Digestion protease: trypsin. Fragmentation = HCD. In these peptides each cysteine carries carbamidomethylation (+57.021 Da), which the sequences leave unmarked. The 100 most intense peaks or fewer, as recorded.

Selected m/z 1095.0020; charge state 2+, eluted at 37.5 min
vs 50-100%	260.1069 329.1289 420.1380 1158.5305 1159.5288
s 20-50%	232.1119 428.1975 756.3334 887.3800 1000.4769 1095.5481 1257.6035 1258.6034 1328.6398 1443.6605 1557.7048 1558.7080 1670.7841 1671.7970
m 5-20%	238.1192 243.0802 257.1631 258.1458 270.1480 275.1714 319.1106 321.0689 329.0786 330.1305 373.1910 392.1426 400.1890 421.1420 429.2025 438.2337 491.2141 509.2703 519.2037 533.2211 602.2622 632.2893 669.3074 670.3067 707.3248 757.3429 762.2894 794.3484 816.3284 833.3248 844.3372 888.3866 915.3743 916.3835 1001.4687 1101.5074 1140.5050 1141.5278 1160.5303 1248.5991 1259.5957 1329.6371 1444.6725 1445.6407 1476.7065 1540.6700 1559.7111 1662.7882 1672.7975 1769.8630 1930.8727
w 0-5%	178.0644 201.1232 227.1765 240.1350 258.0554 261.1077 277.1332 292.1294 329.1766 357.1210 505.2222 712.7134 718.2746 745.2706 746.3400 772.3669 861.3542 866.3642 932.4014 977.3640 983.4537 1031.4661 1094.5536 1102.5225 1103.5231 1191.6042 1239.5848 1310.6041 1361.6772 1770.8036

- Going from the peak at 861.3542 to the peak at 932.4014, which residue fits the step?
  The step is 71.0472; alanine (A) has residue mass 71.0371 and matches it.

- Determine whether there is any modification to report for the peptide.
  No, none.

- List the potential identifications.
  VCCVLNDAVGTLMSCAYQK, 0.99

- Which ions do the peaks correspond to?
  y2+ 275.1714, y3+ 438.2337, y4+ 509.2703, y5+ 669.3074, y6+ 756.3334, y7+ 887.3800, y8+ 1000.4769, y9+ 1101.5074, y10+ 1158.5305, y11+ 1257.6035, y12+ 1328.6398, y13+ 1443.6605, y14+ 1557.7048, y15+ 1670.7841, y16+ 1769.8630, b2+ 260.1069, b3+ 420.1380, b4+ 519.2037, b5+ 632.2893, b6+ 746.3400, b7+ 861.3542, b8+ 932.4014, b9+ 1031.4661, y2-H2O+ 257.1631, y2-NH3+ 258.1458, y10-H2O+ 1140.5050, y11-H2O+ 1239.5848, y12-H2O+ 1310.6041, y14-NH3+ 1540.6700, b7-NH3+ 844.3372, b8-NH3+ 915.3743, a2+ 232.1119, a3+ 392.1426, a4+ 491.2141, internal YQ 292.1294, internal CC 321.0689, internal CVL 373.1910, internal CCVL 533.2211, b2+ isotope 261.1077, b3+ isotope 421.1420, y5+ isotope 670.3067, y6+ isotope 757.3429, y7+ isotope 888.3866, b8-NH3+ isotope 916.3835, y10+ isotope 1159.5288, y10+ 2nd isotope 1160.5303, y11+ isotope 1258.6034, y11+ 2nd isotope 1259.5957, y12+ isotope 1329.6371, y13+ isotope 1444.6725, y14+ isotope 1558.7080, y14+ 2nd isotope 1559.7111, y15+ isotope 1671.7970, y15+ 2nd isotope 1672.7975

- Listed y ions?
  y2, y3, y4, y5, y6, y7, y8, y9, y10, y11, y12, y13, y14, y15 and y16.

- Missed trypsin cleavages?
  None present.